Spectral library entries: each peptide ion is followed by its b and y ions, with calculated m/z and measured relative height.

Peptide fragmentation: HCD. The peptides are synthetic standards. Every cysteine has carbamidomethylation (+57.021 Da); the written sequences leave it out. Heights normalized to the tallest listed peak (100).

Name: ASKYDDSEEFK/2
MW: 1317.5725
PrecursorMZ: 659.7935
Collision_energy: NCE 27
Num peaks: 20
147.1128 12 y1
159.0764 5 b2
287.1714 12 b3
294.1812 33 y2
423.2238 7 y3
450.2347 16 b4
552.2664 3 y4
565.2617 8 b5
580.7590 78 y9++
624.2750 38 y10++
639.2985 22 y5
680.2886 12 b6
754.3254 16 y6
869.3523 48 y7
896.3632 4 b8
1025.4058 15 b9
1032.4156 100 y8
1160.5106 9 y9
1172.4742 5 b10
1247.5426 1 y10

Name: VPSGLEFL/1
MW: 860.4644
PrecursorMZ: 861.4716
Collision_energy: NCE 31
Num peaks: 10
132.1019 5 y1
197.1284 26 b2
279.1703 21 y2
284.1605 17 b3
341.1819 35 b4
454.2660 55 b5
583.3086 100 b6
665.3505 10 y6
730.3770 39 b7
762.4033 70 y7

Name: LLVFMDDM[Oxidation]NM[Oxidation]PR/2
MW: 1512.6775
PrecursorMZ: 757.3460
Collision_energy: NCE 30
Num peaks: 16
175.1190 1 y1
227.1754 100 b2
272.1717 18 y2
326.2438 28 b3
419.2071 3 y3
473.3122 4 b4
521.1935 8 y8++
533.2501 5 y4
594.7277 9 y9++
644.2620 5 y10++
680.2855 7 y5
795.3124 14 y6
910.3394 37 y7
1041.3798 43 y8
1188.4482 46 y9
1287.5166 17 y10

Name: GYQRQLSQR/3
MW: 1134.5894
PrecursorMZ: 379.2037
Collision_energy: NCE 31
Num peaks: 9
175.1190 12 y1
303.1775 6 y2
390.2096 30 y3
394.2303 17 y6++
458.2596 100 y7++
503.2936 7 y4
539.7913 4 y8++
631.3522 9 y5
633.3104 6 b5

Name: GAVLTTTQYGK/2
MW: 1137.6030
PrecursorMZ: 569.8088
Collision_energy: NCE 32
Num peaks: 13
129.0659 8 b2
147.1128 4 y1
204.1343 12 y2
228.1343 93 b3
341.2183 6 b4
367.1976 32 y3
442.2660 4 b5
495.2562 10 y4
596.3038 21 y5
697.3515 42 y6
798.3992 100 y7
911.4833 52 y8
1010.5517 4 y9

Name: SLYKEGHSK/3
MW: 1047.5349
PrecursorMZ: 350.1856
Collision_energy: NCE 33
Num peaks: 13
147.1128 35 y1
186.1055 5 y3++
201.1234 16 b2
214.6162 3 y4++
234.1448 37 y2
343.1850 22 y6++
371.2037 21 y3
408.2060 2 b7++
424.7167 18 y7++
428.2252 35 y4
557.2678 100 y5
685.3628 57 y6
848.4261 5 y7

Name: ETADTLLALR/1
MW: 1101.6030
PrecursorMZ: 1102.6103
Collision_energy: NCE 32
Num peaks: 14
175.1190 38 y1
288.2030 4 y2
359.2401 7 y3
417.1616 4 b4
472.3242 4 y4
518.2093 9 b5
585.4083 5 y5
631.2933 11 b6
686.4559 100 y6
744.3774 7 b7
801.4828 5 y7
815.4146 5 b8
872.5200 3 y8
973.5677 15 y9

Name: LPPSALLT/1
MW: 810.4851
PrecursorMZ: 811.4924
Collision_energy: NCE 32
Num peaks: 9
211.1441 32 b2
233.1496 1 y2
308.1969 5 b3
395.2289 7 b4
466.2660 80 b5
579.3501 100 b6
601.3555 11 y6
692.4341 35 b7
698.4083 98 y7